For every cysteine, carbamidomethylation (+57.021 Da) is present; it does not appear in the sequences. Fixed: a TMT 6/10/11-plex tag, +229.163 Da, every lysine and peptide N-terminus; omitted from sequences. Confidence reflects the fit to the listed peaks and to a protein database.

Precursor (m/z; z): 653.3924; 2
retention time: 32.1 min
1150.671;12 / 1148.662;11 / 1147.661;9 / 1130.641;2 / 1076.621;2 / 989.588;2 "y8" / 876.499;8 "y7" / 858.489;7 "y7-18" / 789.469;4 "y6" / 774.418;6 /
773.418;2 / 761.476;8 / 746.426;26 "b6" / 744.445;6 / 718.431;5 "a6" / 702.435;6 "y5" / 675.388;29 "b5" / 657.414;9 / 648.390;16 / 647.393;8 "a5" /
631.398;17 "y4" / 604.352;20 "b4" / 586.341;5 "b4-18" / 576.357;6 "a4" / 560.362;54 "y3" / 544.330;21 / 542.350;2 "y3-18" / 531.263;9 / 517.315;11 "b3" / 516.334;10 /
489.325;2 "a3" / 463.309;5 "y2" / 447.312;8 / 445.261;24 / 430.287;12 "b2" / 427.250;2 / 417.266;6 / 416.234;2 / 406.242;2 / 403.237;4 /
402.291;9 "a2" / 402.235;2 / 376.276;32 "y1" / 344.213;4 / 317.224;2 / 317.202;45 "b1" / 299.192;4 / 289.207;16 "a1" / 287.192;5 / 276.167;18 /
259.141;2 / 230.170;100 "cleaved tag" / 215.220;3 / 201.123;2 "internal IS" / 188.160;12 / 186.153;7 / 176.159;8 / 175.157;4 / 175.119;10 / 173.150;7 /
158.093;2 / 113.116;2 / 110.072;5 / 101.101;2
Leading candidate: SISSAAPSK
How sure: 0.99
Modified residues: only the fixed ones; Monoisotopic mass: 1304.7706 Da; Mass error: -0.2 ppm; Explained intensity: 62%; Backbone bonds with an ion: 8 of 8; Observed mass: 1304.770 Da
Another precursor seems to contribute: SQVISNAK [z=2] - b2 445.261, y2 447.312, b3 544.330, y4 648.390, b4 657.414, b5 744.445, y5 761.476

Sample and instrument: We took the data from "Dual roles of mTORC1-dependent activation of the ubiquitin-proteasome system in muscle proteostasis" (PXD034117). This one is from Mus musculus. Sample details: material: skeletal muscle. Proteolysis was carried out with trypsin. Measured on Q Exactive HF.